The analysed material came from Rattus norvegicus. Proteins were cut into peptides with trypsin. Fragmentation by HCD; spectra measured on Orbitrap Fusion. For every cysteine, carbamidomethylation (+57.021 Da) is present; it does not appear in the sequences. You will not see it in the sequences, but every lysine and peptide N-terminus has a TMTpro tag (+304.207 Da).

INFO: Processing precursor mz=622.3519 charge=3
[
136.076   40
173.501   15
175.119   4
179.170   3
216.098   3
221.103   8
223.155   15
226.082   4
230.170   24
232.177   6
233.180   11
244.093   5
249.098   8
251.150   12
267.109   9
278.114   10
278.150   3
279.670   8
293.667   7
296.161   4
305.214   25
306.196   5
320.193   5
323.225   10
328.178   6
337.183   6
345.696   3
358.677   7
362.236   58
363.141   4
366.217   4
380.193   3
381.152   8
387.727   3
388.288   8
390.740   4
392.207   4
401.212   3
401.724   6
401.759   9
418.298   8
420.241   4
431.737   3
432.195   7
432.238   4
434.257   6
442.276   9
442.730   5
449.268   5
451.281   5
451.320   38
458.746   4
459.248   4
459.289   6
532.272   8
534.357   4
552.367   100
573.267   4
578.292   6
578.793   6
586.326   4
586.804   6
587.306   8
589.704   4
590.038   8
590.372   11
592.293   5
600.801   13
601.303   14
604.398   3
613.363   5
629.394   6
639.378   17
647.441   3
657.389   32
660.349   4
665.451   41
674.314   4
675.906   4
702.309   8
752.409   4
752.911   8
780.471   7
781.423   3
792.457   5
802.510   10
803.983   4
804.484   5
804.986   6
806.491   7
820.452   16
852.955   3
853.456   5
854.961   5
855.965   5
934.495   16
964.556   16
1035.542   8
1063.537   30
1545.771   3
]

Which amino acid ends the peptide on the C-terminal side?
It is lysine (K).

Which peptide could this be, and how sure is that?
GPPTYNEHITK
Confidence: 0.99

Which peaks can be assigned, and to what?
y1 = 451.320, y2 = 552.367, y3 = 665.451, y4 = 802.510, y4++ = 401.759, y10++ = 752.409, b1 = 362.236, b2 = 459.289, b4 = 657.389, b5 = 820.452, b6 = 934.495, b7 = 1063.537, b8++ = 600.801, y2-H2O = 534.357, y3-H2O = 647.441, b4-H2O = 639.378, b8-NH3++ = 592.293, a4 = 629.394, a5 = 792.457, a7 = 1035.542, internal NE-CO = 216.098, internal HI-CO = 223.155, internal NE-H2O = 226.082, internal NE = 244.093, internal EH-H2O = 249.098, internal HI = 251.150, internal EH = 267.109, internal YN = 278.114, internal PPT-H2O = 278.150, internal PPT = 296.161, internal NEH-H2O = 363.141, internal EHI = 380.193, internal NEH = 381.152, internal PPTYN = 573.267, internal PPTYNE = 702.309, immonium Y = 136.076, tag ion = 305.214, b8++ 13C = 601.303

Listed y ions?
y1, y2, y3, y4 and y10.